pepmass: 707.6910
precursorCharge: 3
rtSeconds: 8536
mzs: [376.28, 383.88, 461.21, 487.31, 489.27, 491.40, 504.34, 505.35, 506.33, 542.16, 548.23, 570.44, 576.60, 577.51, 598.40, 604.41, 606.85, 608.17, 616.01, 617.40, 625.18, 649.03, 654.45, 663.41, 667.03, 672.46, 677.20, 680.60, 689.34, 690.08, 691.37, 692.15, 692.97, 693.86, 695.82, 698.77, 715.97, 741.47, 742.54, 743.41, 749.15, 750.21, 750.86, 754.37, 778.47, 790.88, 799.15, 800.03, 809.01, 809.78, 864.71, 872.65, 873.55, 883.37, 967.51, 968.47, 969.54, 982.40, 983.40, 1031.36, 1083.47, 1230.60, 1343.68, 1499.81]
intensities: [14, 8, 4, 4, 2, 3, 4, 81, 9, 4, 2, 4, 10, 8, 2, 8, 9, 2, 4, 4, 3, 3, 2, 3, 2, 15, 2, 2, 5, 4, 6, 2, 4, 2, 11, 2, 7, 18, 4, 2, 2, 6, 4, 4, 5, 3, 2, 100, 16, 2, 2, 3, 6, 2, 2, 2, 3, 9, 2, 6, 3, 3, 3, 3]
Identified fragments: y1 (376.28) | y2 (505.35) | y3 (604.41) | y4 (691.37) | y5 (778.47) | y8^2 (570.44) | b6 (754.37) | b7 (883.37) | b8 (982.40) | b9 (1083.47) | b10 (1230.60) | b11 (1343.68) | b11^2 (672.46) | b12^2 (715.97) | b14^2 (809.01) | y2-H2O (487.31) | b4-NH3 (461.21) | b10-H2O^2 (606.85) | b14-H2O^2 (800.03) | y2+i (506.33) | b8+i (983.40)
Putative peptide: FSDQEFEVTFLSSVEK[+229.1629]
ID confidence: 98%
Other possibilities: nothing close
Formula: C94[13C]4H146N19[15N]O32
Calculated monoisotopic mass: 2120.0517 Da
Cleavages seen: 10 of 15
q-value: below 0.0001
Protein: GDP-Man:Man(3)GlcNAc(2)-PP-Dol alpha-1,2-mannosyltransferase (ALG11, Q2TAA5)
Position in protein: 474-489
Protein's organism: Homo sapiens
Neutral mass: 2120.051 Da
Stretches of unproven order: F1-F6

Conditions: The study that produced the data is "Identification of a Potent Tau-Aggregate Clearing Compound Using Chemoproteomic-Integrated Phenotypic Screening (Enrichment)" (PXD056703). The sample analysed here came from Homo sapiens. Sample conditions: strain: SH-SY5Y; material: cell lysate; extract: streptavidin enrichment of probe-labelled proteins. Digestion protease: trypsin. The spectra come from Orbitrap Fusion Lumos, and fragmentation was by CID. MS2 resolution: low (0.5 m/z tolerance).